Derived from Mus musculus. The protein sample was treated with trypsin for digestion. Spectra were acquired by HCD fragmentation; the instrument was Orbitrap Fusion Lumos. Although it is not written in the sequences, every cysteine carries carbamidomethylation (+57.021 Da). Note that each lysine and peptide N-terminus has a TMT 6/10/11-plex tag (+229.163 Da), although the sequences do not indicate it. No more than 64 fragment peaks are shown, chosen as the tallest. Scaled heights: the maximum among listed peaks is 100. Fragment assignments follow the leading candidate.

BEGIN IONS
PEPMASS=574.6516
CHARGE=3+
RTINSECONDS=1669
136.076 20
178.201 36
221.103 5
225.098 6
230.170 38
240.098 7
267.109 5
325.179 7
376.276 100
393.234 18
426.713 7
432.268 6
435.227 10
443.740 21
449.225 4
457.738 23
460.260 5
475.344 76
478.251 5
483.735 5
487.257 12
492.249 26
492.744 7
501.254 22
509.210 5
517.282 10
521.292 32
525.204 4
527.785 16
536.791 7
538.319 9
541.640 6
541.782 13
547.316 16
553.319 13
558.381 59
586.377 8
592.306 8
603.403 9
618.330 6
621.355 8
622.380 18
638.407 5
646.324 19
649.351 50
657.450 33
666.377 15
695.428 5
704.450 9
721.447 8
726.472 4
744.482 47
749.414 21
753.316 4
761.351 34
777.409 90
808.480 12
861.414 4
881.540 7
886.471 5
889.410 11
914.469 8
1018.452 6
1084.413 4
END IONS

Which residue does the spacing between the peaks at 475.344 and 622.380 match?
The two peaks differ by 147.036; this matches methionine (M) with oxidation, residue mass 147.035.

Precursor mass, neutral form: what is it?
M = (m/z − 1.00728) × 3 = 1720.933 Da.

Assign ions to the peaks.
376.276 y1
475.344 y2
622.380 y3
721.447 y4
808.480 y5
393.234 b1
521.292 b2
649.351 b3
777.409 b4
914.469 b5
457.738 b5^2
501.254 b6^2
558.381 y3-64
657.450 y4-64
744.482 y5-64
881.540 y6-64
449.225 b5-17^2
492.249 b6-18^2
492.744 b6-17^2
541.782 b7-18^2
621.355 a3
749.414 a4
886.471 a5
553.319 p-64^3
225.098 int(HS)
136.076 imm. Y
230.170 whole tag

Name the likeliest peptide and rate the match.
1. YQQQHSVM[Oxidation]VK, high, 99%

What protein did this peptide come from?
Peroxisomal biogenesis factor 19 (Pex19, Q8VCI5), residues 218 to 227.

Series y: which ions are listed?
y1, y2, y3, y4 and y5.